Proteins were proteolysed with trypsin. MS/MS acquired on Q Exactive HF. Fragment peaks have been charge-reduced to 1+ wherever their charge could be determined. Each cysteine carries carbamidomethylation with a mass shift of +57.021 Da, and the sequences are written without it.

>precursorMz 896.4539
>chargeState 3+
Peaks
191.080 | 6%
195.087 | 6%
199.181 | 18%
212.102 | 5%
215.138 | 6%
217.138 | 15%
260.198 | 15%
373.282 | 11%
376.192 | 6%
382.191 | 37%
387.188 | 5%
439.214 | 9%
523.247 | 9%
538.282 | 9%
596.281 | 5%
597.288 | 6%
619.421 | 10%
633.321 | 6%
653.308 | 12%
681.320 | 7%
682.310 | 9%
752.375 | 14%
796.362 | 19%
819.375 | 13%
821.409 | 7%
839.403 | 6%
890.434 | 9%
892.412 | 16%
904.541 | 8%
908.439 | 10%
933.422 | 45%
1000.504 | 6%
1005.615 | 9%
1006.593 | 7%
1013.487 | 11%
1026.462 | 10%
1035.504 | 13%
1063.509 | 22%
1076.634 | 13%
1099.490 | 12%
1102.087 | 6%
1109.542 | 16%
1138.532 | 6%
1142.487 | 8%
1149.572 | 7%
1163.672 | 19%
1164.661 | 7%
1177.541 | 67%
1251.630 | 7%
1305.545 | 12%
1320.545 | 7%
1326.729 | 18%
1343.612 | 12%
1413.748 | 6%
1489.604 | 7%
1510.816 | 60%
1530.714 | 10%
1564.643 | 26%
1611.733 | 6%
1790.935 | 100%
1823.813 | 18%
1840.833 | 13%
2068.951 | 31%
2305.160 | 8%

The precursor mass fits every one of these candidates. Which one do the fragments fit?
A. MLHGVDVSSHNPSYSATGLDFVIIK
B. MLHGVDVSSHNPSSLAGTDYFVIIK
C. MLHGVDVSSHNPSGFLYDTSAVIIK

(A)

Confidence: 99%
Identified fragments: y2 (260.198), y3 (373.282), y5 (619.421), y8 (904.541), y9 (1005.615), y10 (1076.634), y11 (1163.672), y12 (1326.729), y13 (1413.748), y14 (1510.816), b3 (382.191), b4 (439.214), b5 (538.282), b6 (653.308), b7 (752.375), b8 (839.403), b10 (1063.509), b11 (1177.541), b13++ (681.320), b15 (1611.733), b17++ (892.412), b18 (1840.833), b20 (2068.951), b8-H2O (821.409), b9-H2O (908.439), b10-H2O++ (523.247), b13-H2O (1343.612), b18-NH3 (1823.813), b20-NH3++ (1026.462), b21-H2O++ (1099.490), a2 (217.138), a10 (1035.504), int(HG) (195.087), int(NP) (212.102), int(TGLD) (387.188)